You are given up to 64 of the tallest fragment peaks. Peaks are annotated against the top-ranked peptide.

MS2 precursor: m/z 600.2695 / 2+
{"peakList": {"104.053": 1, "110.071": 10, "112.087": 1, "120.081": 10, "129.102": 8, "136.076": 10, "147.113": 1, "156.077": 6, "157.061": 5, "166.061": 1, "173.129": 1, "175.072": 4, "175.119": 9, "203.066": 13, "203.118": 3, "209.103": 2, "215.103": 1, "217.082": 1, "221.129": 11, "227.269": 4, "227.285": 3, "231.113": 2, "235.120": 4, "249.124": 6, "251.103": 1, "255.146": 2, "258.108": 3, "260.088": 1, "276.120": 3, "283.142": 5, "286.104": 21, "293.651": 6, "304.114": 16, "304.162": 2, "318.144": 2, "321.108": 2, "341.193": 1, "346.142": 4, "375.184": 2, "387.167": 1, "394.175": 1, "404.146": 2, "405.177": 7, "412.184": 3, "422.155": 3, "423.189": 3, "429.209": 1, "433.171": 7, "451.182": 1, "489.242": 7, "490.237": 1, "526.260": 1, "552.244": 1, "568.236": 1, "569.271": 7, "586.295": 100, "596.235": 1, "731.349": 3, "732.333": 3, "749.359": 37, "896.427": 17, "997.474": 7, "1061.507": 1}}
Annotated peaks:
175.119 y1+
304.162 y2+
489.242 y4+
586.295 y5+
293.651 y5++
749.359 y6+
375.184 y6++
896.427 y7+
997.474 y8+
203.066 b2+
304.114 b3+
451.182 b4+
569.271 y5-NH3+
731.349 y6-H2O+
732.333 y6-NH3+
490.237 y8-H2O++
286.104 b3-H2O+
433.171 b4-H2O+
596.235 b5-H2O+
175.072 a2+
276.120 a3+
423.189 a4+
217.082 internal DT
221.129 internal TF-CO
231.113 internal TF-H2O
249.124 internal TF
258.108 internal QE
283.142 internal PGQ
318.144 internal YPG
394.175 internal TFY-H2O
412.184 internal TFY
112.087 R-NH3 immonium
120.081 F immonium
136.076 Y immonium
Likeliest peptide: SDTFYPGQER
Probability: 99%
Close rivals: -
Modified residues: none | Molecular formula: C52H74N14O19 | Calculated mass: 1198.5255 Da | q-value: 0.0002 | Precursor neutral mass: 1198.524 Da | Specificity: one end was not made by the enzyme | Order not shown by the fragments: S1-D2, G7-Q8

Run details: Enzyme: trypsin. Fragmentation was carried out by HCD.